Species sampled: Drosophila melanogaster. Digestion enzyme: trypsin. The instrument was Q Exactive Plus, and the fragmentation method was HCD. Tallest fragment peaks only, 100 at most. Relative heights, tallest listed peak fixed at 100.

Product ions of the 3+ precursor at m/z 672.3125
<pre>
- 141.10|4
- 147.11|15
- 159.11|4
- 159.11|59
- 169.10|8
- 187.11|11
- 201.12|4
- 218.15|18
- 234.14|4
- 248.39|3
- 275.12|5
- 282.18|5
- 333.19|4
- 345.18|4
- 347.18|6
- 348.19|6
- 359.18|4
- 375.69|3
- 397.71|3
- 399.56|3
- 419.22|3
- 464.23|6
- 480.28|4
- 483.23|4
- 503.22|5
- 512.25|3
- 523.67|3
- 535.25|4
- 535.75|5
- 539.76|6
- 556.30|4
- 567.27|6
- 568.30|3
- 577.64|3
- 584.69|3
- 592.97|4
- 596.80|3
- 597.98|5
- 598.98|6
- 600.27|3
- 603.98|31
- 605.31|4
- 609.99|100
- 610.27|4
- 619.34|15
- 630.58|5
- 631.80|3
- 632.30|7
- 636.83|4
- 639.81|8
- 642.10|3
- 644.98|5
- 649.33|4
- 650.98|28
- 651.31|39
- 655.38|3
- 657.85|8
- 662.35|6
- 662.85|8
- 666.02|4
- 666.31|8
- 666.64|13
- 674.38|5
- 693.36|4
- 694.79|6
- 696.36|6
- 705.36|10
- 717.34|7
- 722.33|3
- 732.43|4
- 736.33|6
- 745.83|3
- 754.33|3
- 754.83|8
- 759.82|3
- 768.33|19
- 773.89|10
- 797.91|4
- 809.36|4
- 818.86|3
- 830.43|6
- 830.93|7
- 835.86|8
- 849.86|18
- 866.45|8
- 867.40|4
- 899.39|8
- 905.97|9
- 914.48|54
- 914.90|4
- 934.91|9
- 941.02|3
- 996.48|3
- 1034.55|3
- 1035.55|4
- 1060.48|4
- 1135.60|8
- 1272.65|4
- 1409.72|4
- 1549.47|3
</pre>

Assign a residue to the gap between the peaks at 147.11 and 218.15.
The residue matching the gap of 71.04 is alanine (A), residue mass 71.04.

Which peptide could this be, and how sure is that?
RYYPHTHNM(ox)DGFYVAK - very high, 99%

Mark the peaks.
147.11  y1
159.11  y3++
201.12  y2-NH3
218.15  y2
359.18  b5++
480.28  y4
483.23  b3
535.25  b8++
535.75  b8++ isotope
650.98  p-CH4SO+++
651.31  p-CH4SO+++ isotope
666.31  p-H2O+++
666.64  p-NH3+++
694.79  b11++
717.34  b5
759.82  b12-NH3++
768.33  b12++
849.86  b13++
899.39  b14++
934.91  b15++
996.48  y9-CH4SO
1060.48  y9
Likely also present: SVPALHHHTGSGTISLANSK [z=3] - b2 187.11, y2 234.14, y3 348.19, y4 419.22, y6 619.34, y7 732.43, y11 1034.55, y12 1135.60, y13 1272.65, y14 1409.72